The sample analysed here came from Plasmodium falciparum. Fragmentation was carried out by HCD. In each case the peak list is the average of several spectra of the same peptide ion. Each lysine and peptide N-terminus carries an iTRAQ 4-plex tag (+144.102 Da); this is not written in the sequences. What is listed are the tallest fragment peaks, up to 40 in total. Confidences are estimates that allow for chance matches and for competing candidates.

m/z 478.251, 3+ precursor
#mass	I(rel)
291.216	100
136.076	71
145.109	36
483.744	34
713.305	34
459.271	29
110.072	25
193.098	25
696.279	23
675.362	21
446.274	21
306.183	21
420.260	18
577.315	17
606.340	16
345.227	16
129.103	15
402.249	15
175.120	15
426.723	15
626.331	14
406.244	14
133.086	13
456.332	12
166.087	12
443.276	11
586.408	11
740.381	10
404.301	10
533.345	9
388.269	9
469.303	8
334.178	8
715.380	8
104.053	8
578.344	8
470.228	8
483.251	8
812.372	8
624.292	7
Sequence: SLNFSYMTGLR, probability 0.99
Mods: only the fixed ones
Chemical formula: C61[13C]3H101N16[15N]O18S
Bond coverage: 7 of 10
Species: Plasmodium falciparum
Matched peaks:
175.120	y1
446.274	y4
577.315	y5
740.381	y6
345.227	b2
459.271	b3
606.340	b4
675.362	b5-H2O
578.344	a4
104.053	imm(M)
136.076	imm(Y)
145.109	cleaved tag